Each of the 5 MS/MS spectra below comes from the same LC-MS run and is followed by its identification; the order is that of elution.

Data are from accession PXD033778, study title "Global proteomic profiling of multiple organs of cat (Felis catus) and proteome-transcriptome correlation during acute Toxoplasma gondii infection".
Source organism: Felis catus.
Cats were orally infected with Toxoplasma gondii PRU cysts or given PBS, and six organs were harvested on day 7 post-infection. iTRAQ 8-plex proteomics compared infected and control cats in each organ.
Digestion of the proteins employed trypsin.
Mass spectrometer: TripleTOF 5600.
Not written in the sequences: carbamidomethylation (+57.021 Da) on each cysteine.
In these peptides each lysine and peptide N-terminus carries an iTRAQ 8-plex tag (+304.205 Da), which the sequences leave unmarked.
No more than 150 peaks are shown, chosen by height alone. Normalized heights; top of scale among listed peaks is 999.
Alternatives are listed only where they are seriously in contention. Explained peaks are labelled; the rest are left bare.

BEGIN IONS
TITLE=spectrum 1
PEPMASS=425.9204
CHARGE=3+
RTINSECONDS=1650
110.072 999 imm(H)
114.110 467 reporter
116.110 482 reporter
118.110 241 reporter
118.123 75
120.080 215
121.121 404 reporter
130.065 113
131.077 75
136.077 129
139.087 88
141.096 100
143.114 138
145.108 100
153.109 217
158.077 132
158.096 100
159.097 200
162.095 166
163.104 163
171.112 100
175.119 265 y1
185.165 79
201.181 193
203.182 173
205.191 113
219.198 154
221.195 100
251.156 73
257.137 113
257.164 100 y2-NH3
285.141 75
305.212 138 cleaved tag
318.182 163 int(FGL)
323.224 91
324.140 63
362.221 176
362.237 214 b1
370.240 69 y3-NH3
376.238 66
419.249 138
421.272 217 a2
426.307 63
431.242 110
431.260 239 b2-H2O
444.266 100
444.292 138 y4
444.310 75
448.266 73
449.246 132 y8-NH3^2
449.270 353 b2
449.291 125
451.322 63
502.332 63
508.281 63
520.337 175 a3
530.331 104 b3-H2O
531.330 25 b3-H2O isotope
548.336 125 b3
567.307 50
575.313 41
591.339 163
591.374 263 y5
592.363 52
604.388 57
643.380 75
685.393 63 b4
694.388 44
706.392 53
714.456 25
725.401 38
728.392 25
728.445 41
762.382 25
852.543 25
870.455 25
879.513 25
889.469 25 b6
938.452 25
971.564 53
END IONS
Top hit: GSVHFGLVR - 99%
Formula: C51[13C]7H94N17[15N]O14; Error: -0.7 ppm; Backbone bonds with an ion: 7 of 8; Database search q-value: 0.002; From protein: UBC core domain-containing protein (UBE2O, A0ABI7XMN2)

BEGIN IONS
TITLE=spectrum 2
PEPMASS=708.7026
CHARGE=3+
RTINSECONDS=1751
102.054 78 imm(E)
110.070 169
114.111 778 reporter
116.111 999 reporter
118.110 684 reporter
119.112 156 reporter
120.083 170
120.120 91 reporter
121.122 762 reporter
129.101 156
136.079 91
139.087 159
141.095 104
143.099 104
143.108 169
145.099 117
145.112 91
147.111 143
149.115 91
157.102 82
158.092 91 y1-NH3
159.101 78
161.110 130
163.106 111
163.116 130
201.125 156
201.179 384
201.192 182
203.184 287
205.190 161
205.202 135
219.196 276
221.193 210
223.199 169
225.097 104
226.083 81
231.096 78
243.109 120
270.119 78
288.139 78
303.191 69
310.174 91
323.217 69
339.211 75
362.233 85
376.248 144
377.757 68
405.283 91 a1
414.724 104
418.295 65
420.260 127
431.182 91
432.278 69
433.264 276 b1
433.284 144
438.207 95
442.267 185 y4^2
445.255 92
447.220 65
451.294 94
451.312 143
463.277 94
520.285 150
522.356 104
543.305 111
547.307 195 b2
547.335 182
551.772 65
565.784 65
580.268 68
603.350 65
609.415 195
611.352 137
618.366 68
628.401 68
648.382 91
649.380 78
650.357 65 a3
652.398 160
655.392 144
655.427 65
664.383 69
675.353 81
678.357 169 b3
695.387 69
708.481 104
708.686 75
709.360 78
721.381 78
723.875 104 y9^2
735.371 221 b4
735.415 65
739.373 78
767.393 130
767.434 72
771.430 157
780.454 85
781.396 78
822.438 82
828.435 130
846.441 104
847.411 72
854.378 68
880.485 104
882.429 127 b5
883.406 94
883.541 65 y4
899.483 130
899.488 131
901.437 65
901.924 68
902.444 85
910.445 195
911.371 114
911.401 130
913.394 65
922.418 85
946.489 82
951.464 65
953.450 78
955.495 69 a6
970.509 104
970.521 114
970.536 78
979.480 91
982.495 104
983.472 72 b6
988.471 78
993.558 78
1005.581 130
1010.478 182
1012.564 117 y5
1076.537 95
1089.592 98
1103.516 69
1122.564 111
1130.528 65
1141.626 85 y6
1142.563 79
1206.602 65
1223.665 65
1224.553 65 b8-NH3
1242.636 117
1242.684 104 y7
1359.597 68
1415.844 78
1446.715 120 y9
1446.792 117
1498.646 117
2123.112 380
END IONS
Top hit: QNMGFTEEEFKR - 90%
Formula: C79[13C]14H146N24[15N]2O28S; Error: -3.4 ppm; Backbone bonds with an ion: 8 of 11; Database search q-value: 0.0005; From protein: Adenosine deaminase (ADA, A0ABI7YI20)

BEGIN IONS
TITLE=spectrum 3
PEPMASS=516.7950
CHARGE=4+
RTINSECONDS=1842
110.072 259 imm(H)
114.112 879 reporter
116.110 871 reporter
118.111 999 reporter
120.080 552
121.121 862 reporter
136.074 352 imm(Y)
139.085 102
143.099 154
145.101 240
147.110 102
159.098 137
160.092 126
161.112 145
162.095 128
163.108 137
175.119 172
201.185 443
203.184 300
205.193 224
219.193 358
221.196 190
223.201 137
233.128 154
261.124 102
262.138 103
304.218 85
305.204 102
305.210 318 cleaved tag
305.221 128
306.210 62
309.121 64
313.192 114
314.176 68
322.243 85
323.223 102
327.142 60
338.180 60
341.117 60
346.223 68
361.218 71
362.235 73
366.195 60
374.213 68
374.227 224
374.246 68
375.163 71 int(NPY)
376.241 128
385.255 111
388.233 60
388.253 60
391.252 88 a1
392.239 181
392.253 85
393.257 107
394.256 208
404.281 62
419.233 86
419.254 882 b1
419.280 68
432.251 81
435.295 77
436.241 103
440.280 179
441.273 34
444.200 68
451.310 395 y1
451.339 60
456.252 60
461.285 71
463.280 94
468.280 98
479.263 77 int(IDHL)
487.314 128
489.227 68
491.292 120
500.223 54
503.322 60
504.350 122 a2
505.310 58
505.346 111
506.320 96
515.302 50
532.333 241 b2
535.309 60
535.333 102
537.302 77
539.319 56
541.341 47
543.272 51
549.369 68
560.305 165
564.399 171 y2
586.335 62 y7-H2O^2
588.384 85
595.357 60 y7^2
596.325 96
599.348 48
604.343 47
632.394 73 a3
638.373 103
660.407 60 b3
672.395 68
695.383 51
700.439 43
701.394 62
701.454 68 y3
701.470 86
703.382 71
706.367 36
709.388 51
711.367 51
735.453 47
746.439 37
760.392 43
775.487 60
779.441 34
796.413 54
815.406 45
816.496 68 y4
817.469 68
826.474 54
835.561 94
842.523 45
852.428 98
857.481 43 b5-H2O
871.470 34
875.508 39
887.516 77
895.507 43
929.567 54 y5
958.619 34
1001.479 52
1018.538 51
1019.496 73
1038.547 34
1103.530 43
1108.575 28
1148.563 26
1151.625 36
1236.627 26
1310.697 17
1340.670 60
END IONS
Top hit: NLQTNPYIDHLK - 99%
Formula: C79[13C]14H150N24[15N]2O26; Error: -5.6 ppm; Backbone bonds with an ion: 9 of 11; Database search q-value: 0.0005; From protein: Rho-GAP domain-containing protein (ARHGAP31, A0ABI7XG74)

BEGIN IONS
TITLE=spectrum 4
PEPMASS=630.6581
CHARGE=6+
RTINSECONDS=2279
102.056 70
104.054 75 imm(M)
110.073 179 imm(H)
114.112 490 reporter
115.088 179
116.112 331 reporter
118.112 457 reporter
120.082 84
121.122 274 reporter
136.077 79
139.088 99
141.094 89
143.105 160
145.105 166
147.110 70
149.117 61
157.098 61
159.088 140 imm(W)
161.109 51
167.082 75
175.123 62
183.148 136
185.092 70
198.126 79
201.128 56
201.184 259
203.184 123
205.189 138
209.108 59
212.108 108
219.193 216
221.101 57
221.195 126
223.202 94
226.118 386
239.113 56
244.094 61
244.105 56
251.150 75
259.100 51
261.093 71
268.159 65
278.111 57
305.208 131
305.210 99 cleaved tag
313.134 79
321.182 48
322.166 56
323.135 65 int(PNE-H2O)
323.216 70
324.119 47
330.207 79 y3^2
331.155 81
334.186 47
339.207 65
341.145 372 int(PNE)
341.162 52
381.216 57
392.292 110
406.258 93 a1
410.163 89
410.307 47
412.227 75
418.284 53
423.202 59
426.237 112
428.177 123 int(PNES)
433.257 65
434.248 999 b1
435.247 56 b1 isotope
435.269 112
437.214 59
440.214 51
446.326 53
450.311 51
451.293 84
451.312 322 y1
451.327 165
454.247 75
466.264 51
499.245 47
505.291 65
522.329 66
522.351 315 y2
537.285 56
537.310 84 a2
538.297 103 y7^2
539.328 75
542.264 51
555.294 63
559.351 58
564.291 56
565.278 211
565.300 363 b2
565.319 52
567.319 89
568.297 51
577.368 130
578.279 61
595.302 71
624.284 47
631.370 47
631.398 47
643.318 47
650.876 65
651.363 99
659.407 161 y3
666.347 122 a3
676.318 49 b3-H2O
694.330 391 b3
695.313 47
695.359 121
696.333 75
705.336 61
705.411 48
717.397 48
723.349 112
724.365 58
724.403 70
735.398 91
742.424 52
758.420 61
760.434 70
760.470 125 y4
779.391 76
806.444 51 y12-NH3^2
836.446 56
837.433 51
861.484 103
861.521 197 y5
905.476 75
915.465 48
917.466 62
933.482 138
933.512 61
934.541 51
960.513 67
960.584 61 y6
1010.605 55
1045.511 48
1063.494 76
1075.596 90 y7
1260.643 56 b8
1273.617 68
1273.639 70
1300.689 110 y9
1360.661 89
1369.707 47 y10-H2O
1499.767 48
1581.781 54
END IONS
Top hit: EMEPLGWIHTQPNESPQLSPQDVTTHAK - 90%
Formula: C152[13C]14H260N44[15N]2O52S; Error: -5.2 ppm; Backbone bonds with an ion: 12 of 27; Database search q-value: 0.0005; From protein: MPN domain-containing protein (PRPF8, A0ABI8AJX8)

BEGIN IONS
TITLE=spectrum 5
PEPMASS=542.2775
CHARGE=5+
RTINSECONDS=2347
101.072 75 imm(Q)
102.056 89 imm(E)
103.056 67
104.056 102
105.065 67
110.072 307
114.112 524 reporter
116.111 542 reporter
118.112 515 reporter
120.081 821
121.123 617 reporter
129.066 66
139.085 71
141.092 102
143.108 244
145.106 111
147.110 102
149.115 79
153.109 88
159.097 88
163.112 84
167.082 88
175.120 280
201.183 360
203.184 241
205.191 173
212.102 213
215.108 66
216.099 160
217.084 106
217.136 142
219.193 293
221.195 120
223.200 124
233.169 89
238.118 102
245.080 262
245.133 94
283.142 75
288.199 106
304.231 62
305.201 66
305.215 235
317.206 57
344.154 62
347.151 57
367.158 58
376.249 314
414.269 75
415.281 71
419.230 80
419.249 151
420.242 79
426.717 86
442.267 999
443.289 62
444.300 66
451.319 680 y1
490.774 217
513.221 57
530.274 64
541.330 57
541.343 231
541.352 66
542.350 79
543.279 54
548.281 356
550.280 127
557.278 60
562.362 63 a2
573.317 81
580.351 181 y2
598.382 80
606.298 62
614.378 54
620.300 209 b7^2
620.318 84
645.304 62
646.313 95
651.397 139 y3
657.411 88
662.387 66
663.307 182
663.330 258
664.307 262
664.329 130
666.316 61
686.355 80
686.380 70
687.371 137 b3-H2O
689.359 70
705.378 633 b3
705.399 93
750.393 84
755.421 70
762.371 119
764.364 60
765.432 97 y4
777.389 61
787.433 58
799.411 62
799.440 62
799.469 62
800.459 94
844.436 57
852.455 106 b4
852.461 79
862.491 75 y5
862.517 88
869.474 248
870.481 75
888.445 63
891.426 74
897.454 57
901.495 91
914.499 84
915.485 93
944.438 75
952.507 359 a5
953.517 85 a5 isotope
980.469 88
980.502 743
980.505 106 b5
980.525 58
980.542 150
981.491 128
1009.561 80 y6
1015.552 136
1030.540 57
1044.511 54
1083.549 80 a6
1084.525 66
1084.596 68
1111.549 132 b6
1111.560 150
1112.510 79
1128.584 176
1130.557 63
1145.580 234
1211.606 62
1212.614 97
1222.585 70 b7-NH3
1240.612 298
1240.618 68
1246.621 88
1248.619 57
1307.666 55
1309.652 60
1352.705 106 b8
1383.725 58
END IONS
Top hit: REDFQMQLMSQFPNAEK - 99%
Formula: C104[13C]14H187N31[15N]2O35S2; Error: -7.7 ppm; Backbone bonds with an ion: 12 of 16; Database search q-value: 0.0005; From protein: Dedicator of cytokinesis 2 (DOCK2, A0ABI7Z8K3)